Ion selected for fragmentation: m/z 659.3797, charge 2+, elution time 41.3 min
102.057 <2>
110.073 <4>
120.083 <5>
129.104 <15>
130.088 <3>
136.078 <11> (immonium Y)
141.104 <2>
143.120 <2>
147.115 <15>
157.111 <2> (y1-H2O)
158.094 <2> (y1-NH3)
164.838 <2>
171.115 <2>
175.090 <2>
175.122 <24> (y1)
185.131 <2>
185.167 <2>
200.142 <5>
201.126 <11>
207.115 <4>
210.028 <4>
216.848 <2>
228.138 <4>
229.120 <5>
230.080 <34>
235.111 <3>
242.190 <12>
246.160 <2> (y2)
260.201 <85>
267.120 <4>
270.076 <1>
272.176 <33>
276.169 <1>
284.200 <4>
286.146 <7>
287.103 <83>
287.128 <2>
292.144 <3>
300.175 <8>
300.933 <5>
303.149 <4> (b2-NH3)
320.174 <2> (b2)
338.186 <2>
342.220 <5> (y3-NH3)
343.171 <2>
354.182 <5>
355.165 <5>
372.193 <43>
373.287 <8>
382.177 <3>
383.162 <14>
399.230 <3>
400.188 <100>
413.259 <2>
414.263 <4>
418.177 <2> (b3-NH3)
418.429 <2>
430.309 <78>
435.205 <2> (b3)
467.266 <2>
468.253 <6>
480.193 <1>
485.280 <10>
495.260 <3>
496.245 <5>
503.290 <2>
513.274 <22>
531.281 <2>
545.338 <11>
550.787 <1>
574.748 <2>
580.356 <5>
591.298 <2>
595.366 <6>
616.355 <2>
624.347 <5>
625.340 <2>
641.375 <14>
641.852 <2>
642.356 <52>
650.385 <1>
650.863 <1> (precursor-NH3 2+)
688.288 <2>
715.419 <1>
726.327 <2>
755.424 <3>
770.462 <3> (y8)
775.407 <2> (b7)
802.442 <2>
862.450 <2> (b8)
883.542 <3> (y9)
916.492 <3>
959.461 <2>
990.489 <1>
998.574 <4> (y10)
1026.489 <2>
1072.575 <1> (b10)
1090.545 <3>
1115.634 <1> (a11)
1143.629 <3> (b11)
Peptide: YRDIGGISPLAR [fairly confident]
Modifications: none; Molecular formula: C58H96N18O17; Calculated monoisotopic mass: 1316.7201 Da; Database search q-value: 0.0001; Protein: Coproporphyrin III ferrochelatase (hemH, A0A2X0R689); Residues: 45-56; Species: Brochothrix thermosphacta; Order not fixed by the main ion series: Y1-R2, G5-I7, P9-L10

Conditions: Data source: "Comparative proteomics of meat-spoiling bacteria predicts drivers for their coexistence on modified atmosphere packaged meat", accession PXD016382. Proteins were cut into peptides with trypsin. Data were collected with HCD fragmentation on Q Exactive HF-X.